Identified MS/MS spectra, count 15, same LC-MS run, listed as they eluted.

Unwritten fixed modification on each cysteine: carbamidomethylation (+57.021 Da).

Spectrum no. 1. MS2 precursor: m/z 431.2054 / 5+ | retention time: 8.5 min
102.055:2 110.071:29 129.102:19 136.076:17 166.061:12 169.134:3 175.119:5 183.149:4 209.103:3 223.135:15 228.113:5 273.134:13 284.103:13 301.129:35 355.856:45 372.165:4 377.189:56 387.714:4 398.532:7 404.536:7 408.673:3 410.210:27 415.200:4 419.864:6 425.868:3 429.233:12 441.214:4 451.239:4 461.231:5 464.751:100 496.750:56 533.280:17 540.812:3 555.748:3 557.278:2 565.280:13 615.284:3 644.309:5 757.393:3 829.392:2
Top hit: DENKRTHNDIIHNENM[Oxidation]R
ID confidence: fairly confident
PTMs: oxidation on M16; Molecular formula: C85H138N32O32S; Mass error: +1.4 ppm; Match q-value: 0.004; Protein's organism: Homo sapiens; Observed mass: 2150.991 Da
Fragment assignments: 175.12 [y1+], 408.67 [y6++], 441.21 [b7++], 555.75 [b9++], 615.28 [y5-CH4SO+], 102.06 [imm(E)], 110.07 [imm(H)]

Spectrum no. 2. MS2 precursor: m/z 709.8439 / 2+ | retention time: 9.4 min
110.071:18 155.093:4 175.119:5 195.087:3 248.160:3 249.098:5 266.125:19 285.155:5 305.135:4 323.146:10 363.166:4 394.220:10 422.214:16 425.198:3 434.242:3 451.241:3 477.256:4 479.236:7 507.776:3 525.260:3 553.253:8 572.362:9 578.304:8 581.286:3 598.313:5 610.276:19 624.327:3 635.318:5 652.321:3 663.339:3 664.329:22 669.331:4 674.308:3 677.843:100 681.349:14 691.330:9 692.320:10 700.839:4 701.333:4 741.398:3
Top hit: M[Oxidation]QEQQADLQRR
ID confidence: fairly confident
PTMs: oxidation on M1; Molecular formula: C55H95N21O21S; Mass error: +0.0 ppm; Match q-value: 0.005; Protein's organism: Homo sapiens; Observed mass: 1417.673 Da
Fragment assignments: 175.12 [y1+], 572.36 [y4+], 507.78 [y8++], 741.40 [y6-NH3+], 677.84 [precursor-CH4SO++], 700.84 [precursor-H2O++], 701.33 [precursor-NH3++]

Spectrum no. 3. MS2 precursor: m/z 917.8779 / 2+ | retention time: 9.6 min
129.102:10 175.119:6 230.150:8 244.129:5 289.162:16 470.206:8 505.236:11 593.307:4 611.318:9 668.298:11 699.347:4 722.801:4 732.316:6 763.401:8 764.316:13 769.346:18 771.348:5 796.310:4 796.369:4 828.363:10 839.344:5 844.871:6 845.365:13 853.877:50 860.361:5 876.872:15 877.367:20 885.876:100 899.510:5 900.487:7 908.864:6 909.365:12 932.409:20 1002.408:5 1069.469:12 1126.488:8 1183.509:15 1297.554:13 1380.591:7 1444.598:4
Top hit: DKM[Oxidation]M[Oxidation]NGGHYTYSENR
ID confidence: confident
PTMs: oxidation on M3 and oxidation on M4; Molecular formula: C74H111N23O28S2; Mass error: +0.1 ppm; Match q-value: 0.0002; Protein's organism: Homo sapiens; Observed mass: 1833.741 Da
Fragment assignments: 175.12 [y1+], 289.16 [y2+], 505.24 [y4+], 668.30 [y5+], 769.35 [y6+], 932.41 [y7+], 1069.47 [y8+], 1126.49 [y9+], 1183.51 [y10+], 1297.55 [y11+], 1444.60 [y12+], 722.80 [y12++], 796.31 [y13++], 860.36 [y14++], 244.13 [b2+], 1380.59 [y12-CH4SO+], 764.32 [y13-CH4SO++], 828.36 [y14-CH4SO++], 839.34 [b8-CH4SO+], 1002.41 [b9-CH4SO+], 885.88 [precursor-CH4SO++], 908.86 [precursor-H2O++], 909.37 [precursor-NH3++]

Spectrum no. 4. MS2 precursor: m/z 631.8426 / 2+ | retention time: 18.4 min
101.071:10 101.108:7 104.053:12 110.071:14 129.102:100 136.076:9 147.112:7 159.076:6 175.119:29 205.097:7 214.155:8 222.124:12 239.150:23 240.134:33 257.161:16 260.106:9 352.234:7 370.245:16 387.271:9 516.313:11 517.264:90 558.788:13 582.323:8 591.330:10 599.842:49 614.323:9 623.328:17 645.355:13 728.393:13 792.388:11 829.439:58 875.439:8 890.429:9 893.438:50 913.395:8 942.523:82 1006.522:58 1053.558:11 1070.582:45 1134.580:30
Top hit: KQITM[Oxidation]EELVR
ID confidence: confident
PTMs: oxidation on M5; Molecular formula: C53H95N15O18S; Mass error: +0.5 ppm; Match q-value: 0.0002; Protein's organism: Homo sapiens; Observed mass: 1261.671 Da
Fragment assignments: 175.12 [y1+], 387.27 [y3+], 516.31 [y4+], 645.36 [y5+], 792.39 [y6+], 893.44 [y7+], 1006.52 [y8+], 1134.58 [y9+], 257.16 [b2+], 370.25 [b3+], 728.39 [y6-CH4SO+], 829.44 [y7-CH4SO+], 942.52 [y8-CH4SO+], 1070.58 [y9-CH4SO+], 558.79 [y9-H2O++], 239.15 [b2-H2O+], 240.13 [b2-NH3+], 352.23 [b3-H2O+], 101.11 [a1+], 599.84 [precursor-CH4SO++], 623.33 [precursor-NH3++], 101.07 [imm(Q)], 104.05 [imm(M)]

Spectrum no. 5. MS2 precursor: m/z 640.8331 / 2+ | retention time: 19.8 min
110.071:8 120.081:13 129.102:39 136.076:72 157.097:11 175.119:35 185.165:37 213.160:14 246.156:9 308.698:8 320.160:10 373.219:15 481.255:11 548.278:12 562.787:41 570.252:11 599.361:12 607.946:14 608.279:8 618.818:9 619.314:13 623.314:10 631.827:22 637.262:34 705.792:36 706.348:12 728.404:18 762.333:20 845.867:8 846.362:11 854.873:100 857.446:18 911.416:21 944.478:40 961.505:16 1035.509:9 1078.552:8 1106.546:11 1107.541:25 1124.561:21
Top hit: GVYSEETLRAR
ID confidence: confident
PTMs: none; Molecular formula: C54H89N17O19; Mass error: -0.3 ppm; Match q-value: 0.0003; Protein's organism: Homo sapiens; Observed mass: 1279.652 Da
Fragment assignments: 175.12 [y1+], 246.16 [y2+], 308.70 [y5++], 373.22 [y6++], 961.51 [y8+], 481.26 [y8++], 1124.56 [y9+], 562.79 [y9++], 157.10 [b2+], 320.16 [b3+], 1035.51 [b9+], 1106.55 [b10+], 599.36 [y5-NH3+], 728.40 [y6-NH3+], 857.45 [y7-NH3+], 944.48 [y8-NH3+], 1107.54 [y9-NH3+], 129.10 [a2+], 1078.55 [a10+], 631.83 [precursor-H2O++], 136.08 [imm(Y)]

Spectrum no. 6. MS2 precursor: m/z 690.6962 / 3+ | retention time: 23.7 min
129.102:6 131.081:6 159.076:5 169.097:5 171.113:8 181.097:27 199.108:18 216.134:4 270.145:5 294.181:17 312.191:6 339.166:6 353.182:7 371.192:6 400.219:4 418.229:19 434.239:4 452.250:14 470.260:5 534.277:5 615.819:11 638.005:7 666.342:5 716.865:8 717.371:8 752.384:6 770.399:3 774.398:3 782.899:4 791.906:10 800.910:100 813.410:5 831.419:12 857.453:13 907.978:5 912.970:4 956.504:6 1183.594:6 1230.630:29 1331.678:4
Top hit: GTPTLPATTPSSKGGPTTPSSK
ID confidence: confident
PTMs: none; Molecular formula: C88H148N24O33; Mass error: +1.3 ppm; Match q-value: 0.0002; Protein's organism: Homo sapiens; Observed mass: 2069.067 Da
Fragment assignments: 418.23 [y4+], 717.37 [y7+], 774.40 [y8+], 831.42 [y9+], 1230.63 [y13+], 615.82 [y13++], 1331.68 [y14+], 666.34 [y14++], 716.87 [y15++], 752.38 [y16++], 800.91 [y17++], 857.45 [y18++], 907.98 [y19++], 956.50 [y20++], 638.01 [y20+++], 159.08 [b2+], 470.26 [b5+], 129.10 [y1-H2O+], 216.13 [y2-H2O+], 400.22 [y4-H2O+], 813.41 [y9-H2O+], 791.91 [y17-H2O++], 339.17 [b4-H2O+], 452.25 [b5-H2O+], 131.08 [a2+], 169.10 [PA internal], 171.11 [TP-CO internal], 181.10 [TP-H2O internal], 199.11 [TP internal], 270.15 [PAT internal], 294.18 [PTL-H2O internal], 312.19 [PTL internal], 371.19 [PATT internal]

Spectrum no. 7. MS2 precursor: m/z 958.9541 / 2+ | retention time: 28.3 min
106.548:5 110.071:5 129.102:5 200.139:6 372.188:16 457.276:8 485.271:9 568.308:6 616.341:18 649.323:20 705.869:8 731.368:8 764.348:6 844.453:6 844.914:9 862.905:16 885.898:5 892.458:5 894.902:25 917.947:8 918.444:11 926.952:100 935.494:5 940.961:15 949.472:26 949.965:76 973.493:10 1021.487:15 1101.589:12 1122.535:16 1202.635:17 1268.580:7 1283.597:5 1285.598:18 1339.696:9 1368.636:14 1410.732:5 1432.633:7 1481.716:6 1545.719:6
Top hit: KGADIM[Oxidation]YTGTVDCWRK
ID confidence: confident
PTMs: oxidation on M6; Molecular formula: C82H129N23O26S2; Mass error: +0.8 ppm; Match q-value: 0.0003; Observed mass: 1915.894 Da
Fragment assignments: 649.32 [y4+], 764.35 [y5+], 1021.49 [y8+], 1122.54 [y9+], 1285.60 [y10+], 1432.63 [y11+], 1545.72 [y12+], 894.90 [y15++], 372.19 [b4+], 485.27 [b5+], 1268.58 [b12+], 885.90 [b15++], 129.10 [y1-H2O+], 1368.64 [y11-CH4SO+], 1481.72 [y12-CH4SO+], 862.91 [y15-CH4SO++], 568.31 [b6-CH4SO+], 731.37 [b7-CH4SO+], 457.28 [a5+], 926.95 [precursor-CH4SO++]

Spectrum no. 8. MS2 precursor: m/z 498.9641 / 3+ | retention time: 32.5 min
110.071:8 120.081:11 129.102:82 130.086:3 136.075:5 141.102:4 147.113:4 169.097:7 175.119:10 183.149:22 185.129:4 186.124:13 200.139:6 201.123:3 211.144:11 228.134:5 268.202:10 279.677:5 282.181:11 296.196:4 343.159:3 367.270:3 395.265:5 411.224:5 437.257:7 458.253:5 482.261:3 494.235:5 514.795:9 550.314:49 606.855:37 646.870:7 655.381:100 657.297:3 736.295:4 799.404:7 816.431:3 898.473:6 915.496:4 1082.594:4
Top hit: GKPLALVEEIRNR
ID confidence: confident
PTMs: none; Molecular formula: C65H115N21O19; Mass error: +1.8 ppm; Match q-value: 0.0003; Protein's organism: Homo sapiens; Observed mass: 1493.870 Da
Fragment assignments: 175.12 [y1+], 279.68 [y4++], 816.43 [y6+], 915.50 [y7+], 458.25 [y7++], 514.80 [y8++], 550.31 [y9++], 606.86 [y10++], 655.38 [y11++], 437.26 [y11+++], 186.12 [b2+], 799.40 [y6-NH3+], 898.47 [y7-NH3+], 1082.59 [y9-NH3+], 646.87 [y11-NH3++], 169.10 [b2-NH3+], 282.18 [b6-NH3++], 183.15 [PL-CO internal], 185.13 [LA internal], 211.14 [PL internal], 395.27 [PLAL internal]

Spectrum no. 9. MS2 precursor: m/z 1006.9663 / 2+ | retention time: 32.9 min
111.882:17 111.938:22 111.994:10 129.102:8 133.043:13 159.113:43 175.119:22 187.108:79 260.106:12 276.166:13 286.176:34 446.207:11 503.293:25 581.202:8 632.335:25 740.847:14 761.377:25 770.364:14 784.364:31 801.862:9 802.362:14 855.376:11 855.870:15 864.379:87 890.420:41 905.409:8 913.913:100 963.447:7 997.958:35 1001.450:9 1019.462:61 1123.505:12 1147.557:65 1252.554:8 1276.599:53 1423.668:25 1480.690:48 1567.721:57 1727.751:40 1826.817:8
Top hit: SVVCSGFEKEEEENLTR
ID confidence: confident
PTMs: only the fixed ones; Molecular formula: C83H133N23O33S; Mass error: +1.2 ppm; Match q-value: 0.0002; Protein's organism: Homo sapiens; Observed mass: 2011.918 Da
Fragment assignments: 175.12 [y1+], 276.17 [y2+], 503.29 [y4+], 632.34 [y5+], 761.38 [y6+], 890.42 [y7+], 1019.46 [y8+], 1147.56 [y9+], 1276.60 [y10+], 1423.67 [y11+], 1480.69 [y12+], 740.85 [y12++], 1567.72 [y13+], 784.36 [y13++], 1727.75 [y14+], 864.38 [y14++], 1826.82 [y15+], 913.91 [y15++], 963.45 [y16++], 187.11 [b2+], 286.18 [b3+], 446.21 [b4+], 1123.51 [b10+], 1252.55 [b11+], 1001.45 [y8-H2O+], 855.38 [y14-H2O++], 855.87 [y14-NH3++], 159.11 [a2+], 997.96 [precursor-H2O++], 260.11 [VC internal], 133.04 [imm(C(cam))]

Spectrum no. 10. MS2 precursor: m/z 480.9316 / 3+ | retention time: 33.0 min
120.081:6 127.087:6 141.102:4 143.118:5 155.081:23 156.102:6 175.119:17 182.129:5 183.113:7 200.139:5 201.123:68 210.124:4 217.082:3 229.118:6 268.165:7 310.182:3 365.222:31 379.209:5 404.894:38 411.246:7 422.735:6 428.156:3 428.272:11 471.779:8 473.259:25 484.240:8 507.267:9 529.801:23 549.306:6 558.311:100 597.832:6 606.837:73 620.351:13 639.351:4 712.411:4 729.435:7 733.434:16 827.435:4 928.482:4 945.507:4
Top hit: DIPGLTDTTVPRR
ID confidence: confident
PTMs: none; Molecular formula: C61H105N19O21; Mass error: -0.2 ppm; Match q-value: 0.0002; Protein's organism: Homo sapiens; Observed mass: 1439.773 Da
Fragment assignments: 175.12 [y1+], 428.27 [y3+], 729.44 [y6+], 365.22 [y6++], 422.74 [y7++], 945.51 [y8+], 473.26 [y8++], 529.80 [y9++], 558.31 [y10++], 606.84 [y11++], 404.89 [y11+++], 229.12 [b2+], 411.25 [y3-NH3+], 712.41 [y6-NH3+], 827.44 [y7-NH3+], 928.48 [y8-NH3+], 549.31 [y10-H2O++], 597.83 [y11-H2O++], 201.12 [a2+], 127.09 [PG-CO internal], 155.08 [PG internal], 217.08 [TD internal], 268.17 [IPG internal], 484.24 [PGLTD internal]

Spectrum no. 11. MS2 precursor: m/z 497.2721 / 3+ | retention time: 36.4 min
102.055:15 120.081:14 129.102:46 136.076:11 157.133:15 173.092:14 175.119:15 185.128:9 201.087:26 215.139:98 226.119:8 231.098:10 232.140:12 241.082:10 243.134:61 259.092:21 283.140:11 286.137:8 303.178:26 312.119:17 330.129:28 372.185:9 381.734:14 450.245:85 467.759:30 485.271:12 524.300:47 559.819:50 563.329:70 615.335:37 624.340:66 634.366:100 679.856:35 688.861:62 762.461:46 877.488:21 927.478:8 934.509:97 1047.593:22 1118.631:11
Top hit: IEEALGDKAIFAGR
ID confidence: confident
PTMs: none; Molecular formula: C66H108N18O21; Mass error: +0.6 ppm; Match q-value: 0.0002; Protein's organism: Homo sapiens; Observed mass: 1488.794 Da
Fragment assignments: 175.12 [y1+], 232.14 [y2+], 303.18 [y3+], 450.25 [y4+], 563.33 [y5+], 634.37 [y6+], 762.46 [y7+], 381.73 [y7++], 877.49 [y8+], 934.51 [y9+], 467.76 [y9++], 1047.59 [y10+], 524.30 [y10++], 1118.63 [y11+], 559.82 [y11++], 624.34 [y12++], 688.86 [y13++], 243.13 [b2+], 927.48 [b9+], 615.34 [y12-H2O++], 679.86 [y13-H2O++], 215.14 [a2+], 157.13 [AL-CO internal], 173.09 [EA-CO internal], 185.13 [AL internal], 201.09 [EA internal], 231.10 [EE-CO internal], 241.08 [EE-H2O internal], 259.09 [EE internal], 286.14 [LGD internal], 312.12 [EEA-H2O internal], 330.13 [EEA internal], 372.19 [GDKA internal], 102.06 [imm(E)], 120.08 [imm(F)]

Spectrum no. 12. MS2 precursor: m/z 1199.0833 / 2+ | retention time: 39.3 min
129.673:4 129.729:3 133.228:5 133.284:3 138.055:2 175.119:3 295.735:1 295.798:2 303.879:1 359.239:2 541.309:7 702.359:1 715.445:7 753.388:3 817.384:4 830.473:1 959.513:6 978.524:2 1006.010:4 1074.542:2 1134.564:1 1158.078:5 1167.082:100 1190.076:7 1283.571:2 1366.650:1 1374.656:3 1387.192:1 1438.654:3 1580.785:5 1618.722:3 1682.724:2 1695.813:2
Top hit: LGLM[Oxidation]RDDTIYEDEDVKEAIR
ID confidence: fairly confident
PTMs: oxidation on M4; Molecular formula: C101H165N27O38S; Mass error: -0.4 ppm; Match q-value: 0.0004; Protein's organism: Homo sapiens; Observed mass: 2396.152 Da
Fragment assignments: 175.12 [y1+], 359.24 [y3+], 715.45 [y6+], 830.47 [y7+], 959.51 [y8+], 1074.54 [y9+], 1366.65 [y11+], 1580.79 [y13+], 1695.81 [y14+], 702.36 [b6+], 817.38 [b7+], 1438.65 [b12+], 1682.72 [b14+], 753.39 [b7-CH4SO+], 1374.66 [b12-CH4SO+], 1618.72 [b14-CH4SO+], 1167.08 [precursor-CH4SO++], 1190.08 [precursor-H2O++]

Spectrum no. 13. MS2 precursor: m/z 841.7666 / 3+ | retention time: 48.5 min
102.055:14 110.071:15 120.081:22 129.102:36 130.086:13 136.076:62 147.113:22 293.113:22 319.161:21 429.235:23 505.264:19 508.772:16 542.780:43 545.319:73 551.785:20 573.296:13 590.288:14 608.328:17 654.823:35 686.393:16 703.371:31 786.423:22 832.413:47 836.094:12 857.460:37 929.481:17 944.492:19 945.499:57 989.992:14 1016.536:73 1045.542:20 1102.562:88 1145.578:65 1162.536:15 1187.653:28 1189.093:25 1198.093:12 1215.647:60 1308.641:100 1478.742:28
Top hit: FRAAVPSGASTGIYEALELRDGDK
ID confidence: confident
PTMs: none; Molecular formula: C110H175N31O37; Mass error: +0.6 ppm; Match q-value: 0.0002; Observed mass: 2522.278 Da
Fragment assignments: 147.11 [y1+], 319.16 [y3+], 590.29 [y5+], 703.37 [y6+], 832.41 [y7+], 945.50 [y8+], 1016.54 [y9+], 508.77 [y9++], 1145.58 [y10+], 573.30 [y10++], 1308.64 [y11+], 654.82 [y11++], 1478.74 [y13+], 989.99 [y19++], 545.32 [b5+], 786.42 [b8+], 857.46 [b9+], 429.24 [b9++], 944.49 [b10+], 1045.54 [b11+], 1102.56 [b12+], 551.79 [b12++], 1215.65 [b13+], 608.33 [b13++], 1189.09 [b23++], 129.10 [y1-H2O+], 130.09 [y1-NH3+], 542.78 [b12-H2O++], 1187.65 [a13+], 836.09 [precursor-NH3+++], 293.11 [YE internal], 102.06 [imm(E)], 120.08 [imm(F)], 136.08 [imm(Y)]

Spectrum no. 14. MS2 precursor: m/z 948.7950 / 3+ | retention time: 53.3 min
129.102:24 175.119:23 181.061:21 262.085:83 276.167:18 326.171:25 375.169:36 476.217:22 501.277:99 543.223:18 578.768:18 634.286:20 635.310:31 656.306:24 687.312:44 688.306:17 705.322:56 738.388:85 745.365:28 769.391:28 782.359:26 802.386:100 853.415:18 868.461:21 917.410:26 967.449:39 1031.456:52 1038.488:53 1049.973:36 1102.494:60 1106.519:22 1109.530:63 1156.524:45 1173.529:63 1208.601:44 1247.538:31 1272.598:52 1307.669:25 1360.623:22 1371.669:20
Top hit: NM[Oxidation]ITGTAPLDGCILVVAANDGPM[Oxidation]PQTR
ID confidence: confident
PTMs: oxidation on M2 and oxidation on M23; Molecular formula: C118H198N34O41S3; Mass error: +0.6 ppm; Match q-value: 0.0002; Protein's organism: Homo sapiens; Observed mass: 2843.363 Da
Fragment assignments: 175.12 [y1+], 276.17 [y2+], 501.28 [y4+], 745.37 [y6+], 917.41 [y8+], 1031.46 [y9+], 1102.49 [y10+], 1173.53 [y11+], 1272.60 [y12+], 1371.67 [y13+], 262.09 [b2+], 375.17 [b3+], 476.22 [b4+], 634.29 [b6+], 705.32 [b7+], 1247.54 [b12+], 1360.62 [b13+], 738.39 [y7-CH4SO+], 853.42 [y8-CH4SO+], 1109.53 [y11-CH4SO+], 1208.60 [y12-CH4SO+], 1307.67 [y13-CH4SO+], 687.31 [b7-H2O+], 326.17 [PLD internal], 543.22 [PLDGC internal], 656.31 [PLDGCI internal]

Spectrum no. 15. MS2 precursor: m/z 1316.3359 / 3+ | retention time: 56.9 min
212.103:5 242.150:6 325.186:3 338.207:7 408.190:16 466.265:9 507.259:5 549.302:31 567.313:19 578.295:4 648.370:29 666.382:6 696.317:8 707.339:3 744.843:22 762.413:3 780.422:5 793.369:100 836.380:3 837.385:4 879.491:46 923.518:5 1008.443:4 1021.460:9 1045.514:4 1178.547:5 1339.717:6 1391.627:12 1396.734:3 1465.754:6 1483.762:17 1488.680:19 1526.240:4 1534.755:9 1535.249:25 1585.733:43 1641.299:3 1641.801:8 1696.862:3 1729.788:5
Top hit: [Gln->pyro-Glu]-QLLQTVNVPIIDGAKEVSSLEGSPPPCLGQEEAVCTK
ID confidence: fairly confident
PTMs: cyclisation to pyroglutamate on the N-terminus; Molecular formula: C170H280N44O59S2; Mass error: +3.9 ppm; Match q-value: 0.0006; Protein's organism: Homo sapiens; Observed mass: 3945.986 Da
Fragment assignments: 408.19 [y3+], 507.26 [y4+], 578.30 [y5+], 707.34 [y6+], 836.38 [y7+], 1021.46 [y9+], 1391.63 [y12+], 696.32 [y12++], 1488.68 [y13+], 744.84 [y13++], 1585.73 [y14+], 793.37 [y14++], 1729.79 [y16+], 1534.76 [y29++], 1641.30 [y31++], 338.21 [b3+], 466.27 [b4+], 567.31 [b5+], 666.38 [b6+], 780.42 [b7+], 879.49 [b8+], 1178.55 [y22-H2O++], 1526.24 [y29-NH3++], 549.30 [b5-H2O+], 648.37 [b6-H2O+], 762.41 [b7-H2O+], 1483.76 [b29-NH3++], 242.15 [LQ internal], 1535.25 [y29++ M+1], 1641.80 [y31++ M+1]

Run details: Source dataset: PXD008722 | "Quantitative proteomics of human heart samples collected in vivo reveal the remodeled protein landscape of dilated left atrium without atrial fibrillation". Organism: Homo sapiens. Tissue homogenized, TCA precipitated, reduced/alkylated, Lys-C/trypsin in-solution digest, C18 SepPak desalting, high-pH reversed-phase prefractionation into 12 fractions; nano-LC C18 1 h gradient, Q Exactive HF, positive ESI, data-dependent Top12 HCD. Recorded for this sample: material: right atrium biopsy; clinical group: mitral valve regurgitation; fraction: 11. Proteolysis: trypsin. MS/MS fragmentation: HCD.